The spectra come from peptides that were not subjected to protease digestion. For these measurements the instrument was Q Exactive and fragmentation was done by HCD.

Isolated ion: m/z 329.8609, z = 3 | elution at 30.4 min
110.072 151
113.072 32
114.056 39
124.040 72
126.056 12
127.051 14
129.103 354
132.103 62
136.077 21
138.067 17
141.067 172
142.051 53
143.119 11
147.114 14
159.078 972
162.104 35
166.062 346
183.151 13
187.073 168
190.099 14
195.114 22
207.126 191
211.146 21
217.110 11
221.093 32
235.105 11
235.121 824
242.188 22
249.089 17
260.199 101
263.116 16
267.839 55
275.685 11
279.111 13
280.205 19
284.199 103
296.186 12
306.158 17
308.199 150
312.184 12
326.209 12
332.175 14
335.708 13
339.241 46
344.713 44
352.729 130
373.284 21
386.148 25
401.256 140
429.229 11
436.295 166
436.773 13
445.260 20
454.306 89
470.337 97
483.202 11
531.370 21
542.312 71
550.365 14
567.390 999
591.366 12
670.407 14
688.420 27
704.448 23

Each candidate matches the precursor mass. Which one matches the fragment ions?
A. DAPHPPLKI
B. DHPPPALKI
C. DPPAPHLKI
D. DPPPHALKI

DAPHPPLKI, listed as A. Number of matched b and y ions: 11 for A, 5 for B, 4 for C and 4 for D.

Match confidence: confident
Fragment assignments: 132.10 [y1 +I], 260.20 [y2 +K], 373.28 [y3 +L], 470.34 [y4 +P], 567.39 [y5 +P], 284.20 [y5++], 704.45 [y6 +H], 352.73 [y6++], 401.26 [y7++ +P], 267.84 [y7+++], 436.77 [y8++ +A], 187.07 [b2 +DA], 242.19 [y2-H2O], 550.37 [y5-NH3], 275.69 [y5-NH3++], 159.08 [a2], 183.15 [internal PL-CO], 195.11 [internal PP], 207.13 [internal PH-CO], 211.15 [internal PL], 235.12 [internal PH], 306.16 [internal APH], 308.20 [internal PPL], 332.18 [internal PHP], 339.24 [internal PLK], 429.23 [internal PHPP], 436.30 [internal PPLK], 445.26 [internal HPPL], 542.31 [internal PHPPL], 670.41 [internal PHPPLK], 110.07 [H immonium]